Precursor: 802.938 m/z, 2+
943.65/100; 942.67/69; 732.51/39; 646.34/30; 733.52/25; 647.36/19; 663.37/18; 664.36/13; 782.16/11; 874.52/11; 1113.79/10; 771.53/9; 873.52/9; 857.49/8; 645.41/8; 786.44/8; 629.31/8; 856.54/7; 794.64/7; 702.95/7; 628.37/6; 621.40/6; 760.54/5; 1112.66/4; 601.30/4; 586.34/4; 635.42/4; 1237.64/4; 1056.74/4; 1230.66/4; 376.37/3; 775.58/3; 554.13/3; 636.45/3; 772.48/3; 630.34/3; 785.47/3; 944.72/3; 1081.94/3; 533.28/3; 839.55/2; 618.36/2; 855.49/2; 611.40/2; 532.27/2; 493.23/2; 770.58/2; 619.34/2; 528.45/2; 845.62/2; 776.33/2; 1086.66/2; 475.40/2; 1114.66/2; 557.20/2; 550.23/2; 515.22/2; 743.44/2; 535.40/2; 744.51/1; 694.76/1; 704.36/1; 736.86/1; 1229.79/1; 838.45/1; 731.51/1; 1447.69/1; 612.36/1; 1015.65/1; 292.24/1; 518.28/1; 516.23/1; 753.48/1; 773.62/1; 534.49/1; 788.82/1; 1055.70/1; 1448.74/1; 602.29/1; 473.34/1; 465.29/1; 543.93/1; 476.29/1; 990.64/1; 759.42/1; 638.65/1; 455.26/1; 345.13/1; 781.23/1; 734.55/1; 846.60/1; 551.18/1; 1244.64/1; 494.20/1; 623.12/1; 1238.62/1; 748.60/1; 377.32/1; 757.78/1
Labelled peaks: 376.37 [y(1)]; 377.32 [y(1) M+1]; 532.27 [b(5)-H2O]; 533.28 [b(5)-NH3]; 618.36 [y(3)-NH3]; 635.42 [y(3)]; 645.41 [b(6)-H2O]; 646.34 [b(6)-NH3]; 663.37 [b(6)]; 732.51 [y(4)]; 760.54 [b(7)]; 855.49 [b(8)-H2O]; 856.54 [b(8)-NH3]; 873.52 [b(8)]; 942.67 [y(6)]
Peptide call: SNYQGLPLPC(cam)VK(tmt), 99%
Modified residues: carbamidomethylation on C10 and a TMT 6/10/11-plex tag on K12; Molecular formula: C69[13C]4H118N17[15N]O20S; Calculated monoisotopic mass: 1603.8595 Da; Share of listed intensity explained: 35%; Cleavages seen: 5 of 11; Protein: SRSF protein kinase 1 (SRPK1, Q96SB4); Position in protein: 179-190; Order not fixed by the main ion series: S1-L6, C10-V11

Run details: The sample was prepared from Homo sapiens. Experimental condition: run type: fraction series; strain: Jurkat; material: cells; health: T-cell acute lymphoblastic leukemia cell line; time: 4 hours; tmt channels: vehicle (DMSO) x3, ALV1 1 µM, ALV2 1 µM; fraction: 19. Proteins were digested with trypsin. Precursors were fragmented using CID; instrument: Orbitrap Fusion Lumos. MS2 resolution: low (0.5 m/z tolerance).